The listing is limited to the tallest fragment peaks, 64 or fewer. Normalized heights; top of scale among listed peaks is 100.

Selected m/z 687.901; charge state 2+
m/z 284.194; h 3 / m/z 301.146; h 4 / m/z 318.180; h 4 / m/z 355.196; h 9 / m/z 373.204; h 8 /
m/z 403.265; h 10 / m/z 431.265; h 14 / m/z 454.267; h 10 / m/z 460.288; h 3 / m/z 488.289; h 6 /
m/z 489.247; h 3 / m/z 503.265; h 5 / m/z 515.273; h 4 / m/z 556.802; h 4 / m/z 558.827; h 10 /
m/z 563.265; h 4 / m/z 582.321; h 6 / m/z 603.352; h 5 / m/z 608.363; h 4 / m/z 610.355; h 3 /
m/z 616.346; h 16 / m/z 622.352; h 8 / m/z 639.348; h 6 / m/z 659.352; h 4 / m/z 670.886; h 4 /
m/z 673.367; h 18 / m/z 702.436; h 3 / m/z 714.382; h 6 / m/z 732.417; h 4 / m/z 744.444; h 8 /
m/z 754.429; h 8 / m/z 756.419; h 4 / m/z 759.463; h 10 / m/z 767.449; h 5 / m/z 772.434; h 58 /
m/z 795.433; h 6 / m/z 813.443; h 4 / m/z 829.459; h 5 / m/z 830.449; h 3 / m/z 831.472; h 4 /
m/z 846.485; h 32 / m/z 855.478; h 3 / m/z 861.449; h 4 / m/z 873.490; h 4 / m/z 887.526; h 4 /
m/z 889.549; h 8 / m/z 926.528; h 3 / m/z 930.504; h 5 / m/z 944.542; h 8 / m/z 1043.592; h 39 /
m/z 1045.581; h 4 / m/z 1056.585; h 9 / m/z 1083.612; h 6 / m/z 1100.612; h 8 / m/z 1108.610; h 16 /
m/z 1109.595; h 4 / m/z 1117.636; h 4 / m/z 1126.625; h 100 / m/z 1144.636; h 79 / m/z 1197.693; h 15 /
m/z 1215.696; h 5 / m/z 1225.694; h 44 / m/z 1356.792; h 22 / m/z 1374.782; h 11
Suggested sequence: IGLFGGAGVGK(+86.04)TVL (90%)
Modifications: hydroxyisobutyrylation on K11
Theoretical neutral mass: 1373.7919 Da
Share of listed intensity explained: 59%
Source protein: ATP synthase F(1) complex catalytic subunit beta, mitochondrial (Atp5f1b, P56480)
Residues: 202-215
Peptide ends: one end was not made by the enzyme
Peak labels: 702.436: y6 | 759.463: y7 | 887.526: y9 | 944.542: y10 | 284.194: b3 | 431.265: b4 | 488.289: b5 | 616.346: b7 | 673.367: b8 | 772.434: b9 | 829.459: b10 | 1043.592: b11 | 1144.636: b12 | 622.352: b13^2 | 926.528: y10-H2O | 754.429: b9-H2O | 1126.625: b12-H2O | 1225.694: b13-H2O | 744.444: a9 | 318.180: int(GLF)

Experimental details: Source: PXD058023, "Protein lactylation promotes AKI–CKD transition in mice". The sample comes from Mus musculus. Experimental condition: material: kidney. enzyme=trypsin. Instrument of acquisition: timsTOF Pro. These are deconvoluted peaks, so an ion of higher charge, the precursor included, can appear at its 1+ m/z.